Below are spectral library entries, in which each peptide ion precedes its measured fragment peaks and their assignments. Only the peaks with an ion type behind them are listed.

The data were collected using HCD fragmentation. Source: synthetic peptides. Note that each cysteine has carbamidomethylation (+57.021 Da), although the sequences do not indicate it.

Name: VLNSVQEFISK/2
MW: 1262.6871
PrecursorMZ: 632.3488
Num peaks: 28
147.112 4 y(1)
185.164 49 a(2)
202.082 3 int NS
213.159 49 b(2)
234.144 21 y(2)
327.201 16 b(3)
347.229 7 y(3)
396.223 4 b(4)-H2O
414.233 9 b(4)
485.309 3 a(5)
494.295 7 y(4)
495.292 12 b(5)-H2O
513.302 10 b(5)
517.269 7 y(9)-H2O²⁺
526.272 34 y(9)²⁺
582.814 20 y(10)²⁺
623.343 34 y(5)
641.362 3 b(6)
751.396 49 y(6)
770.396 3 b(7)
850.464 18 y(7)
917.469 5 b(8)
937.496 31 y(8)
1030.559 6 b(9)
1033.537 3 y(9)-H2O
1034.518 6 y(9)-NH3
1051.538 100 y(9)
1164.617 6 y(10)
Conf.: almost certain

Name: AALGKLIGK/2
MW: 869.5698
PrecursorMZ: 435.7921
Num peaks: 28
115.087 27 a(2)
129.103 8 y(1)-H2O
130.087 3 y(1)-NH3
143.082 32 b(2)
147.113 7 y(1)
157.134 5 int AL-CO
185.129 2 int AL
186.124 7 y(2)-H2O
204.135 20 y(2)
256.166 7 b(3)
299.208 4 y(3)-H2O
308.213 3 y(6)²⁺
313.188 2 b(4)
317.219 8 y(3)
364.756 100 y(7)²⁺
400.274 52 y(8)²⁺
412.293 8 y(4)-H2O
426.789 3 p-H2O²⁺
430.304 8 y(4)
441.279 2 b(5)
536.355 2 b(6)-H2O
554.367 5 b(6)
558.399 4 y(5)
615.420 43 y(6)
667.452 5 b(7)
724.475 2 b(8)
728.505 32 y(7)
799.542 3 y(8)
Conf.: almost certain